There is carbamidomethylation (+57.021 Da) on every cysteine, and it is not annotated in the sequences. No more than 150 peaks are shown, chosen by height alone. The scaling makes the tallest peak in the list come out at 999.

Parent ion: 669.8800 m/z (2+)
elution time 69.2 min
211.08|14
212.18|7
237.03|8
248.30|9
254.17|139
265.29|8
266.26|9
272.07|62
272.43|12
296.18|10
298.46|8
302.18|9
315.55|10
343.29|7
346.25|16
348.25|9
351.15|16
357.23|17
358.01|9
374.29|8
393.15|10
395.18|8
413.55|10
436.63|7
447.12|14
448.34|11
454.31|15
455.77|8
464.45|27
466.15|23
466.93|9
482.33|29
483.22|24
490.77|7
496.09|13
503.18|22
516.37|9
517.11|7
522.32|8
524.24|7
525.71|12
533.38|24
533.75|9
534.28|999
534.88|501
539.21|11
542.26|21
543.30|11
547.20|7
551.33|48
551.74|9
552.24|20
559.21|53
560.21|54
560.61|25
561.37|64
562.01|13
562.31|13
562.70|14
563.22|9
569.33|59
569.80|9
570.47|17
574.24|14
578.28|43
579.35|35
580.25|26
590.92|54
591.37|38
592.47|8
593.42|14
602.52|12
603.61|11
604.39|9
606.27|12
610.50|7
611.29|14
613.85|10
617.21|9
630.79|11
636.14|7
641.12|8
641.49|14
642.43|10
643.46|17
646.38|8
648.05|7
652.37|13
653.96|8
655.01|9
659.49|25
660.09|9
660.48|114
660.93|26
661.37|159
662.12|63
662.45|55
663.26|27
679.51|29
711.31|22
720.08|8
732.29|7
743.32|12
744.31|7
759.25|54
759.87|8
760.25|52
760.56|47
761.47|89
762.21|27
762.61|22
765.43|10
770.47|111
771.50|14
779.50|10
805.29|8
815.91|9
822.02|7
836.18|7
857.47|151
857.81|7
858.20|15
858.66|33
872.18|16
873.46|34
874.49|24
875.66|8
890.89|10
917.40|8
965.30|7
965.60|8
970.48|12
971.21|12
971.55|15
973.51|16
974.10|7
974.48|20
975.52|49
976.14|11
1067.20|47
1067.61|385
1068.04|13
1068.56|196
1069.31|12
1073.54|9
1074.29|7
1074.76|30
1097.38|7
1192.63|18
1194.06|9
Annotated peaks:
y10++ 534.28
y10 1067.61
y8 857.47
b3-H2O 254.17
y7 770.47
b3 272.07
b6 569.33
y11++ 590.92
b6-H2O 551.33
b5 482.33
parent-H2O++ 660.93
y4 503.18
y7 13C 771.50
Peptide candidates: {"ASIPISPVAEQVK": "99%"}
PTMs: none; Calculated monoisotopic mass: 1337.7555 Da; Precursor error: -7.5 ppm; Share of listed intensity explained: 40%; Cleavages seen: 5 of 12; Protein match: Uncharacterized protein (AB1Y20_012784, A0AB34IME5); Protein's organism: Prymnesium parvum

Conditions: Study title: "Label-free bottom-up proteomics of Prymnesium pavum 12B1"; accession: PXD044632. Source organism: Prymnesium parvum. Bottom-up label-free proteomics of the haptophyte alga Prymnesium parvum strain 12B1, aimed at finding tryptic peptides that confirm expression of the putative giant PKZILLA polyketide synthase proteins. One cell pellet was digested and injected three times as technical replicates. The protein sample was treated with trypsin for digestion. MS instrument: Orbitrap Fusion | fragmentation: CID. The fragment scans are low resolution (about ±0.5 m/z).